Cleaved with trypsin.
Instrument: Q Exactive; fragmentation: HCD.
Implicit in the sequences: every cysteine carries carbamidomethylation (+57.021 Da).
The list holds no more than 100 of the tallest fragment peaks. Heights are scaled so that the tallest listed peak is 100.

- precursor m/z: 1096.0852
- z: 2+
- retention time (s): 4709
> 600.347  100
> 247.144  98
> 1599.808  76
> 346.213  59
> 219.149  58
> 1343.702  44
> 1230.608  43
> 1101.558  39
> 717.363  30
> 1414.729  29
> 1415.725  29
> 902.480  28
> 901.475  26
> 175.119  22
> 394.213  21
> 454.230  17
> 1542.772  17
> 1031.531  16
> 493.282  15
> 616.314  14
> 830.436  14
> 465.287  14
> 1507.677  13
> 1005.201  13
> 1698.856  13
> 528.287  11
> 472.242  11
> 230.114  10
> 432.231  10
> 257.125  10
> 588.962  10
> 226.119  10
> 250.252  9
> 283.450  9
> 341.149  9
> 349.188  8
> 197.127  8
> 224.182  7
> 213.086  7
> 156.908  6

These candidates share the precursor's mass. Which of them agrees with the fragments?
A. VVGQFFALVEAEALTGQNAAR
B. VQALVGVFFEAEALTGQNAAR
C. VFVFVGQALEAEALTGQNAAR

The answer is C, VFVFVGQALEAEALTGQNAAR. How many b and y ions match? 7 for A, 7 for B and 15 for C.

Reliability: 90%
Peak labels:
247.144 → b2
1599.808 → y16
346.213 → b3
219.149 → a2
1343.702 → y13
1230.608 → y12
1101.558 → y11
717.363 → y7
1414.729 → y14
1415.725 → y14 13C
902.480 → y9 13C
901.475 → y9
175.119 → y1
394.213 → FVF internal
1542.772 → y15
493.282 → b4
616.314 → y6
830.436 → y8
465.287 → a4
1698.856 → y17
257.125 → GQA internal